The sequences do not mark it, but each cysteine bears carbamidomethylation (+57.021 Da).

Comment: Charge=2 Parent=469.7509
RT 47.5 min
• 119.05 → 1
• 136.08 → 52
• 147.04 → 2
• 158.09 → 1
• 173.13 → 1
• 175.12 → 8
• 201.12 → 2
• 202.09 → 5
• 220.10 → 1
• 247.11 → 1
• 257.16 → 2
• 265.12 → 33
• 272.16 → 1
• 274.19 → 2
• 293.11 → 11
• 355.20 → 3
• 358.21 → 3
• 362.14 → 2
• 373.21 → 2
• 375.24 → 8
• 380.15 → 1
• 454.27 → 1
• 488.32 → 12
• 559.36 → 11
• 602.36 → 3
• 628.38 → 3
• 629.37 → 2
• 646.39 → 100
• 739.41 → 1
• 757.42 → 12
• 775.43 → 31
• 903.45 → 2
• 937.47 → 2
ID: YESALTVR (confidence 99%)
Error: +0.4 ppm
Matched intensity: 93%
Bond coverage: 7 of 7
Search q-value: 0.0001
Neutral mass: 937.487 Da
Identified fragments:
136.08 Imm-Y
158.09 y1-NH3
173.13 TV-CO internal
175.12 y1
201.12 TV internal
257.16 y2-NH3
265.12 a2
272.16 SAL internal
274.19 y2
293.11 b2
358.21 y3-NH3
362.14 b3-H2O
373.21 SALT internal
375.24 y3
380.15 b3
488.32 y4
559.36 y5
628.38 y6-H2O
629.37 y6-NH3
646.39 y6
757.42 y7-H2O
775.43 y7

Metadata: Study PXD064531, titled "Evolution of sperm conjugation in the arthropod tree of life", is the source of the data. The sample: organism: Cuerna striata; material: spermatostyles (pooled from several males); extract: SDS-PAGE gel slice, in-gel tryptic digest; fraction: gel slice 3. The enzyme used for digestion was trypsin. Mass spectrometer used: Orbitrap Fusion Lumos.